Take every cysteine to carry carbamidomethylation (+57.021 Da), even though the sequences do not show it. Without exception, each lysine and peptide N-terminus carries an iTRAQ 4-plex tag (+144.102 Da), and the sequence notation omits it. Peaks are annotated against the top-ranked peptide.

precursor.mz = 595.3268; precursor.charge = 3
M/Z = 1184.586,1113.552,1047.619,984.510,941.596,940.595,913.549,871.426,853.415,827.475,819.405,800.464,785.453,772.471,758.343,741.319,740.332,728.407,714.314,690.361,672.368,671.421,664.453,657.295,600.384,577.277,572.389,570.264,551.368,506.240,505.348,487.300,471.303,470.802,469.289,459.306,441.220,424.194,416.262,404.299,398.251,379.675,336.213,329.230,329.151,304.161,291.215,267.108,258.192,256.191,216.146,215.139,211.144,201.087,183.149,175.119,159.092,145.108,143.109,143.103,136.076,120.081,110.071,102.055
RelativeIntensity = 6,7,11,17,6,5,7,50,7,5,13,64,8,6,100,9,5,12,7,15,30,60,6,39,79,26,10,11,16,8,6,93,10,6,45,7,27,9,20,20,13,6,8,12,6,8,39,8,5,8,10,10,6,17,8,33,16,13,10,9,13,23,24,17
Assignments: y1 175.119, y2 304.161, y3 441.220, y4 570.264, y5 657.295, y5(2+) 329.151, y6 758.343, y6(2+) 379.675, y7 871.426, y8 984.510, y9 1113.552, y10 1184.586, b1 216.146, b2 329.230, b3 416.262, b4 487.300, b5 600.384, b6 671.421, b7 800.464, b8 913.549, y3-NH3 424.194, y6-H2O 740.332, y6-NH3 741.319, y7-H2O 853.415, b3-H2O 398.251, b4-H2O 469.289, a4 459.306, a5 572.389, a7 772.471, internal AE 201.087, internal LT 215.139, internal EH 267.108, Imm-E 102.055, Imm-H 110.071, tag ion 145.108
Rank 1: ALSAIAELLTSEHER
Conf.: 0.99
Mods: only the fixed ones | Elemental formula: C74[13C]3H130N21[15N]O26 | Precursor mass error: -0.7 ppm | Neutral mass: 1782.959 Da | Order taken from the database: none

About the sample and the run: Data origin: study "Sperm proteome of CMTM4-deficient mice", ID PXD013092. Biological source: Mus musculus. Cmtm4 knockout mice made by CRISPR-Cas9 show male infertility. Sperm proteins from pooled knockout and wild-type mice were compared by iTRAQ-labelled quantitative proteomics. Sample details: material: sperm; itraq mix: Cmtm4 knockout and wild type. Proteins were proteolysed with trypsin. These spectra were measured on Q Exactive.